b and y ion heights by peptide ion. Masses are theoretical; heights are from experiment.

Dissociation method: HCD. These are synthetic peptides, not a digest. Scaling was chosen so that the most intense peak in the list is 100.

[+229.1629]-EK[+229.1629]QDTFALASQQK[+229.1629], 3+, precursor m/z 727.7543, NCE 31
m/z 316.700 intensiteit 1 y3++
m/z 358.739 intensiteit 2 b2++
m/z 359.213 intensiteit 3 b1+
m/z 360.216 intensiteit 3 y4++
m/z 376.276 intensiteit 23 y1+
m/z 395.735 intensiteit 1 y5++
m/z 422.768 intensiteit 3 b3++
m/z 452.277 intensiteit 1 y6++
m/z 480.282 intensiteit 69 b4++
m/z 504.334 intensiteit 26 y2+
m/z 530.806 intensiteit 18 b5++
m/z 604.340 intensiteit 42 b6++
m/z 632.393 intensiteit 16 y3+
m/z 639.858 intensiteit 100 b7++
m/z 696.400 intensiteit 72 b8++
m/z 719.425 intensiteit 46 y4+
m/z 731.919 intensiteit 47 b9++
m/z 775.435 intensiteit 13 b10++
m/z 790.462 intensiteit 41 y5+
m/z 839.464 intensiteit 7 b11++
m/z 903.546 intensiteit 20 y6+
m/z 912.025 intensiteit 3 y12++
m/z 959.556 intensiteit 3 b4+
m/z 974.583 intensiteit 10 y7+
m/z 1060.604 intensiteit 2 b5+
m/z 1121.652 intensiteit 4 y8+
m/z 1207.672 intensiteit 3 b6+
m/z 1222.699 intensiteit 11 y9+
m/z 1278.709 intensiteit 6 b7+
m/z 1337.726 intensiteit 1 y10+
m/z 1391.793 intensiteit 3 b8+
m/z 1462.831 intensiteit 2 b9+
m/z 1549.863 intensiteit 1 b10+

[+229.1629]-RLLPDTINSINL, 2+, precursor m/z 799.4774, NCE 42
m/z 132.102 intensiteit 5 y1+
m/z 246.145 intensiteit 20 y2+
m/z 386.271 intensiteit 27 b1+
m/z 463.287 intensiteit 67 b6++
m/z 499.355 intensiteit 12 b2+
m/z 519.829 intensiteit 37 b7++
m/z 576.851 intensiteit 100 b8++
m/z 612.439 intensiteit 20 b3+
m/z 620.367 intensiteit 23 b9++
m/z 824.519 intensiteit 48 b5+
m/z 925.567 intensiteit 23 b6+
m/z 1038.651 intensiteit 8 b7+
m/z 1152.694 intensiteit 8 b8+
m/z 1239.726 intensiteit 7 b9+

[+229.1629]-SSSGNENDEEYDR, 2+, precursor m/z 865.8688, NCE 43
m/z 175.119 intensiteit 100 y1+
m/z 290.146 intensiteit 7 y2+
m/z 317.202 intensiteit 24 b1+
m/z 404.234 intensiteit 14 b2+
m/z 453.209 intensiteit 25 y3+
m/z 491.266 intensiteit 14 b3+
m/z 548.288 intensiteit 12 b4+
m/z 582.252 intensiteit 19 y4+
m/z 662.331 intensiteit 24 b5+
m/z 711.294 intensiteit 51 y5+
m/z 791.373 intensiteit 14 b6+
m/z 826.321 intensiteit 3 y6+
m/z 905.416 intensiteit 7 b7+
m/z 940.364 intensiteit 8 y7+
m/z 1020.443 intensiteit 16 b8+
m/z 1149.486 intensiteit 5 b9+
m/z 1240.471 intensiteit 4 y10+
m/z 1278.528 intensiteit 4 b10+

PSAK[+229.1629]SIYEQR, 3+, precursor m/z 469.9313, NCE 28
m/z 175.119 intensiteit 16 y1+
m/z 185.092 intensiteit 11 b2+
m/z 303.178 intensiteit 18 y2+
m/z 307.197 intensiteit 49 b4++
m/z 350.713 intensiteit 25 b5++
m/z 407.255 intensiteit 20 b6++
m/z 432.220 intensiteit 8 y3+
m/z 576.832 intensiteit 25 y7++
m/z 595.283 intensiteit 83 y4+
m/z 612.351 intensiteit 45 y8++
m/z 655.867 intensiteit 100 y9++
m/z 708.367 intensiteit 6 y5+
m/z 795.400 intensiteit 21 y6+

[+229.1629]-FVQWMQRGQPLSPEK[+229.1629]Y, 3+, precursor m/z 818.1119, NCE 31
m/z 377.239 intensiteit 67 b1+
m/z 476.307 intensiteit 33 b2+
m/z 539.339 intensiteit 33 y2+
m/z 604.366 intensiteit 33 b3+
m/z 695.866 intensiteit 67 b9++
m/z 765.434 intensiteit 100 y4+
m/z 852.466 intensiteit 33 y5+
m/z 1062.603 intensiteit 33 y7+

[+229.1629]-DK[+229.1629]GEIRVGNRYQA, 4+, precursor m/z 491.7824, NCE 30
m/z 345.197 intensiteit 4 b1+
m/z 351.731 intensiteit 2 b2++
m/z 380.242 intensiteit 4 b3++
m/z 386.573 intensiteit 14 b6+++
m/z 438.603 intensiteit 1 b8+++
m/z 444.763 intensiteit 100 b4++
m/z 476.617 intensiteit 3 b9+++
m/z 501.305 intensiteit 5 b5++
m/z 528.651 intensiteit 2 b10+++
m/z 538.802 intensiteit 62 y9++
m/z 540.644 intensiteit 6 y12+++
m/z 583.005 intensiteit 7 b11+++
m/z 631.834 intensiteit 1 y11++
m/z 708.342 intensiteit 3 y6+
m/z 807.411 intensiteit 2 y7+

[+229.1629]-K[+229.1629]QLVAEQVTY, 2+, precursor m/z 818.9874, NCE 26
m/z 283.129 intensiteit 7 y2+
m/z 382.197 intensiteit 1 y3+
m/z 499.842 intensiteit 6 b5++
m/z 510.256 intensiteit 1 y4+
m/z 564.363 intensiteit 18 b6++
m/z 587.428 intensiteit 2 b1+
m/z 628.392 intensiteit 95 b7++
m/z 677.927 intensiteit 100 b8++
m/z 715.487 intensiteit 2 b2+
m/z 728.450 intensiteit 56 b9++
m/z 828.571 intensiteit 2 b3+
m/z 927.639 intensiteit 6 b4+
m/z 998.676 intensiteit 4 b5+
m/z 1127.719 intensiteit 5 b6+
m/z 1255.777 intensiteit 4 b7+
m/z 1354.846 intensiteit 4 b8+

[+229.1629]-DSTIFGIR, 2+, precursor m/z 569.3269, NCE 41
m/z 175.119 intensiteit 94 y1+
m/z 288.203 intensiteit 6 y2+
m/z 345.197 intensiteit 27 b1+
m/z 432.229 intensiteit 19 b2+
m/z 492.293 intensiteit 14 y4+
m/z 533.277 intensiteit 100 b3+
m/z 605.377 intensiteit 10 y5+
m/z 646.361 intensiteit 83 b4+
m/z 706.425 intensiteit 9 y6+
m/z 793.457 intensiteit 95 y7+
m/z 850.451 intensiteit 53 b6+

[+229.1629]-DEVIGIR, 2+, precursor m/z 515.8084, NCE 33
m/z 175.119 intensiteit 95 y1+
m/z 288.203 intensiteit 5 y2+
m/z 345.197 intensiteit 27 b1+
m/z 458.309 intensiteit 9 y4+
m/z 474.240 intensiteit 36 b2+
m/z 557.377 intensiteit 26 y5+
m/z 573.308 intensiteit 60 b3+
m/z 686.420 intensiteit 65 y6+
m/z 743.414 intensiteit 100 b5+
m/z 856.498 intensiteit 34 b6+

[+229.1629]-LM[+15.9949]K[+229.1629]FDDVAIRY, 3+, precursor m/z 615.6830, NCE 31
m/z 555.325 intensiteit 100 b5++
m/z 612.839 intensiteit 100 b6++
m/z 621.372 intensiteit 100 y5+
m/z 697.891 intensiteit 50 b8++
m/z 736.399 intensiteit 50 y6+

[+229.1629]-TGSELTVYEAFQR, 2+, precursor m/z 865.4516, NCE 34
m/z 175.119 intensiteit 87 y1+
m/z 303.178 intensiteit 16 y2+
m/z 331.218 intensiteit 56 b1+
m/z 388.239 intensiteit 21 b2+
m/z 475.271 intensiteit 23 b3+
m/z 521.283 intensiteit 100 y4+
m/z 604.314 intensiteit 64 b4+
m/z 650.326 intensiteit 12 y5+
m/z 717.398 intensiteit 42 b5+
m/z 813.389 intensiteit 24 y6+
m/z 818.446 intensiteit 63 b6+
m/z 912.457 intensiteit 17 y7+
m/z 917.514 intensiteit 60 b7+
m/z 1013.505 intensiteit 23 y8+
m/z 1080.578 intensiteit 21 b8+
m/z 1126.589 intensiteit 24 y9+
m/z 1209.620 intensiteit 31 b9+
m/z 1255.632 intensiteit 7 y10+
m/z 1280.657 intensiteit 19 b10+
m/z 1342.664 intensiteit 8 y11+
m/z 1399.685 intensiteit 28 y12+
m/z 1427.726 intensiteit 6 b11+
m/z 1555.784 intensiteit 7 b12+

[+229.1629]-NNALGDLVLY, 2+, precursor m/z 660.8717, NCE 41
m/z 182.081 intensiteit 4 y1+
m/z 295.165 intensiteit 4 y2+
m/z 344.213 intensiteit 2 b1+
m/z 458.256 intensiteit 9 b2+
m/z 529.293 intensiteit 21 b3+
m/z 642.377 intensiteit 8 b4+
m/z 699.399 intensiteit 4 b5+
m/z 814.426 intensiteit 100 b6+
m/z 927.510 intensiteit 22 b7+
m/z 1026.578 intensiteit 3 b8+